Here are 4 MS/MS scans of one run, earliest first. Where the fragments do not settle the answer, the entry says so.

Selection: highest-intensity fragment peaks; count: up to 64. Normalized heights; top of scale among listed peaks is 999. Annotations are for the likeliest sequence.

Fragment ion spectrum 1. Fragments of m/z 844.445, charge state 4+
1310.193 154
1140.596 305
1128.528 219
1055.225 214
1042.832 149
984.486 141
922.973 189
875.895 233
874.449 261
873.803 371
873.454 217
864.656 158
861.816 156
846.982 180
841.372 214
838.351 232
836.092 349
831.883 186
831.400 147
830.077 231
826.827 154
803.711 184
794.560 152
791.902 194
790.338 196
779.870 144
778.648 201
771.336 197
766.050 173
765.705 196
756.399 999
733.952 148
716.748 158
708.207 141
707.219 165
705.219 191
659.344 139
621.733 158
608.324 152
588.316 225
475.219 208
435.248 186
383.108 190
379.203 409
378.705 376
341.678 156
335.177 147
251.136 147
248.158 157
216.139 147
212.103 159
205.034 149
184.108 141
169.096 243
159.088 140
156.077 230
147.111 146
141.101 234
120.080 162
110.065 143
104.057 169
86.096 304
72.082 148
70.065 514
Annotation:
756.399: y7
70.065: P immonium
379.203: y7++ iso1
378.705: y7++
86.096: L/I immonium
588.316: y5
873.454: b23+++
475.219: y4
922.973: y16++
435.248: y8++
72.082: V immonium
659.344: y6
Peptide candidates:
1. VLLSLEHGVWAPNLHYHTPNPEIPALQDGR with an M+1 precursor: 35%
2. VLLSLEHGVWAPN[+0.9840]LHYHTPNPEIPALQDGR: 15%
3. anything else: 50%
Deamidation and a 13C precursor both add about 1 Da.
Precursor neutral mass: 3373.751 Da (M+1 peak)

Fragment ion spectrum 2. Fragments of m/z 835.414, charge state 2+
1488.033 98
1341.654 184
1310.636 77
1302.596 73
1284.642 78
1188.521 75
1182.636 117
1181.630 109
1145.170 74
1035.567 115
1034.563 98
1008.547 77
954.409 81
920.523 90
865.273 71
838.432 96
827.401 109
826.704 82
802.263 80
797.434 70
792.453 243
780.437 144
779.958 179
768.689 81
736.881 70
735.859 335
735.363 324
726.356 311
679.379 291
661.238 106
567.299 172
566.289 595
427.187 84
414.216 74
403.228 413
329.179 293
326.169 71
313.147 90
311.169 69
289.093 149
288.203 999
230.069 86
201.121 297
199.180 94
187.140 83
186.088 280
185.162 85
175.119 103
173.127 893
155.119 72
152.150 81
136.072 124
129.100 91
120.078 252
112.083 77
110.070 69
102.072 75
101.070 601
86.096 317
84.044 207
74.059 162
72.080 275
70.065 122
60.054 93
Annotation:
288.203: y2
173.127: a2
101.070: Q immonium
566.289: y4
403.228: y3
735.859: y12++ iso1
735.363: y12++
86.096: L/I immonium
726.356: y12-H2O++
201.121: b2
329.179: b3
679.379: y5
186.088: internal QG
72.080: V immonium
120.078: F immonium
792.453: y6
84.044: Q-NH3 immonium
1341.654: y11
74.059: a1
1182.636: y9 iso1
1035.567: y8 iso1
1181.630: y9
175.119: y1
1034.563: y8
920.523: y7
1284.642: y10
102.072: Q immonium iso1
311.169: b3-H2O
Peptide candidates:
1. TVQGCFNQLLYDIR: 99%
Precursor neutral mass: 1668.813 Da

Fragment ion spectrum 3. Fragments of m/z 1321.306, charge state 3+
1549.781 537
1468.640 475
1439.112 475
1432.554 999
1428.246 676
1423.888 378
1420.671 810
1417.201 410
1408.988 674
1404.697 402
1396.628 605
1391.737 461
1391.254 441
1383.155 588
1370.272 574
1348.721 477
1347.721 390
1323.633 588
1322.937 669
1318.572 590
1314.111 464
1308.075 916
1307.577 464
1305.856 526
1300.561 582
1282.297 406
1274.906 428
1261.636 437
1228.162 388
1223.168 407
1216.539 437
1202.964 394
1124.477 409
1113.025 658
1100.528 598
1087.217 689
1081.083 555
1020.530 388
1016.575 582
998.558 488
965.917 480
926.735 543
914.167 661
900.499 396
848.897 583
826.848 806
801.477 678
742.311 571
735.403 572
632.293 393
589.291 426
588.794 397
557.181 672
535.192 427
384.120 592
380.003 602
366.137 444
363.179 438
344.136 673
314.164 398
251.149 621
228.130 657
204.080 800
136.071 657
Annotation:
1308.075: b22++
826.848: b13-H2O++
1113.025: b19++
1016.575: y10
735.403: y7
998.558: y10-H2O
1348.721: y13 iso1
1417.201: y26-H2O++
1347.721: y13
Peptide candidates:
1. YLN[+0.9840]QDYAELRDQC[+57.0215]LEAGALFQDPSFPALPSSLGFK: 15%
2. YLNQ[+0.9840]DYAELRDQC[+57.0215]LEAGALFQDPSFPALPSSLGFK: 10%
3. YLNQDYAELRDQC[+57.0215]LEAGALFQDPSFPALPSSLGFK with an M+1 precursor: 10%
4. YLNQDYAELRDQ[+0.9840]C[+57.0215]LEAGALFQDPSFPALPSSLGFK: 10%
5. anything else: 55%
Precursor neutral mass: 3960.896 Da

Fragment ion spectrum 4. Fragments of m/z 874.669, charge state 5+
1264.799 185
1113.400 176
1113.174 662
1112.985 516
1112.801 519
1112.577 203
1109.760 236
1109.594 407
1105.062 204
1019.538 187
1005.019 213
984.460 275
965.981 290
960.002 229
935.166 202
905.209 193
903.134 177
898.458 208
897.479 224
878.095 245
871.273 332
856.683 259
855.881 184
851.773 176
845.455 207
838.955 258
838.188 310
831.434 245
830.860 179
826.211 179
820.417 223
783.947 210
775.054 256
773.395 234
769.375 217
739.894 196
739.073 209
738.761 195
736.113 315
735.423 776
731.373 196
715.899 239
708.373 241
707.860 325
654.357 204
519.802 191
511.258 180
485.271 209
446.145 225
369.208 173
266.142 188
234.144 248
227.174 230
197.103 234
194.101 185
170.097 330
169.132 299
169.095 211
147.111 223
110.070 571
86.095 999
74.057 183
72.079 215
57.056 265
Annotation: -
Peptide candidates: unidentified
Precursor neutral mass: 4368.309 Da

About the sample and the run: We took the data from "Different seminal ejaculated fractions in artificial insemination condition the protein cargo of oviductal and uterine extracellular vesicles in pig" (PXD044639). Taxonomy: Sus scrofa domesticus. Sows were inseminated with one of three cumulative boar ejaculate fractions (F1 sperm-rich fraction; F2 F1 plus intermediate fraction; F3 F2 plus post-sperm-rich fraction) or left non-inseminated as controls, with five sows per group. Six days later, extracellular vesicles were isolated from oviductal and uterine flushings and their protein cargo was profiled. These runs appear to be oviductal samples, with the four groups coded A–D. Recorded for this sample: strain: Large White x Landrace crossbred sows; time: day 6 after onset of estrus or insemination; method: Agilent 6550 Q-TOF, reversed-phase C18, positive ESI, auto MS/MS. The sample was digested using trypsin. The method of fragmentation was CID.